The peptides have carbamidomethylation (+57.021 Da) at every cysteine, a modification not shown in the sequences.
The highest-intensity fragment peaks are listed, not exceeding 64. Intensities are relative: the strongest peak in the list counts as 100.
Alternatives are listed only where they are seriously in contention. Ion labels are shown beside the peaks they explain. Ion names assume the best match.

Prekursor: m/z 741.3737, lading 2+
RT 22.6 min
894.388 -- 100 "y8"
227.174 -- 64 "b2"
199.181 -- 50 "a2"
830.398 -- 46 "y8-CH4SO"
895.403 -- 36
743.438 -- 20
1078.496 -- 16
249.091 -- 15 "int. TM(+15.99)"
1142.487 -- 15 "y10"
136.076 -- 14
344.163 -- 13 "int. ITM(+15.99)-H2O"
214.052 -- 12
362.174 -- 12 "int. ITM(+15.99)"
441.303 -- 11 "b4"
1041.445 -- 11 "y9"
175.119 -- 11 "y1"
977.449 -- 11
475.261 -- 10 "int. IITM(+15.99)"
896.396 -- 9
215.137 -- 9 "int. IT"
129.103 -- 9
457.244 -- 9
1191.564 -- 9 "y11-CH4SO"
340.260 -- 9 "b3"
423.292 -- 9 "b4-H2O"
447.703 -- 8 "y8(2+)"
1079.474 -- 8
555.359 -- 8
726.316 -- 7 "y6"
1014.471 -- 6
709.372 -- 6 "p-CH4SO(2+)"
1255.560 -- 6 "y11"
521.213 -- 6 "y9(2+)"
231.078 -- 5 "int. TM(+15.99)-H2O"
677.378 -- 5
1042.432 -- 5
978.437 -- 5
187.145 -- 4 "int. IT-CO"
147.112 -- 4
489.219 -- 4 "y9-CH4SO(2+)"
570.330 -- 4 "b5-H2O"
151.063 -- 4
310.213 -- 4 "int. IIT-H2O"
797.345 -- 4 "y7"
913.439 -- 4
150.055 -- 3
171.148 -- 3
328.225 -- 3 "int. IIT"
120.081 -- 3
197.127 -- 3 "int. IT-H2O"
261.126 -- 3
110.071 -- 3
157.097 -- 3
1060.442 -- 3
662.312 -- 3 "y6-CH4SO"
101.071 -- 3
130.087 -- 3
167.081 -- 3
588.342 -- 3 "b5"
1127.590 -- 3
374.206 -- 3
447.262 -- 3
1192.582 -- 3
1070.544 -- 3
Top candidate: LIITM(+15.99)PASM(+15.99)STER - 99%
PTMs: oxidation on M5 and oxidation on M9
Monoisotopic mass: 1480.7266 Da
Mass error: +4.2 ppm
Explained intensity: 67%
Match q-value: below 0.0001
Precursor neutral mass: 1480.733 Da

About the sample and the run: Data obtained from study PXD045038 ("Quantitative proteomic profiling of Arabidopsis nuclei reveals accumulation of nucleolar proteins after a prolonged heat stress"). Species of origin: Arabidopsis thaliana. Recorded for this sample: strain: Col-0; material: seedling nuclei; time: 15-day-old seedlings; medium: MS medium with 1% sucrose; extract: nuclear protein extract. Digested with trypsin. Which instrument? Q Exactive Plus.